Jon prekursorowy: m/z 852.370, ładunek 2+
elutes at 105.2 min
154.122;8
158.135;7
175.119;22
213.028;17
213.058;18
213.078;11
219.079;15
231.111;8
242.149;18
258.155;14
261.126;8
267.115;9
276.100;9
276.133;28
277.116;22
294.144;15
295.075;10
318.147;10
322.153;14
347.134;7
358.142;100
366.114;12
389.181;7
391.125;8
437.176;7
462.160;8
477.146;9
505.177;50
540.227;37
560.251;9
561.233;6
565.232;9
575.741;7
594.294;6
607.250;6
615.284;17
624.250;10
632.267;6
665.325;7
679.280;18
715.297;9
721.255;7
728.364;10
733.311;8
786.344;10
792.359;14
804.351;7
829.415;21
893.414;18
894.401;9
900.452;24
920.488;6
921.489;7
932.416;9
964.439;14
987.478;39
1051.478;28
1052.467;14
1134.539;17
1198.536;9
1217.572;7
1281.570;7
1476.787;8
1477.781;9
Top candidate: QVM[Oxidation]MFSATLNQDM[Oxidation]R
How sure: 65%
Alternatives: QVMM[Oxidation]FSATLNQDM[Oxidation]R [25%]
Localization is not certain.
Protein: RNA helicase (CHLRE_17g719000v5, A8JIJ1) | Position in protein: 218-231 | Observed mass: 1702.725 Da
Assigned peaks, taking the likeliest candidate:
y1: 175.119
y2-CH4SO: 258.155
y2: 322.153
b3-NH3: 358.142
QDM[Oxidation] internal: 391.125
y3: 437.176
y4: 565.232
y5-CH4SO: 615.284
y5: 679.280
y6-CH4SO: 728.364
y6: 792.359
y7-CH4SO: 829.415
y7: 893.414
b8-H2O: 894.401
y8-CH4SO: 900.452
y8: 964.439
y9-CH4SO: 987.478
y9: 1051.478
y10-CH4SO: 1134.539
y10: 1198.536

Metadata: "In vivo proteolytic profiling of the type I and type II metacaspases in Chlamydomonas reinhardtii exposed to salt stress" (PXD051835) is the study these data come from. The biological source of the sample is Chlamydomonas reinhardtii. Conditions of this sample: material: cells; extract: N-terminal peptides enriched by strong cation exchange; mix: wild type (light label) and metacaspase mutant (heavy label). Enzymatic digestion was performed using trypsin. How were the spectra acquired? On Q Exactive HF, using HCD.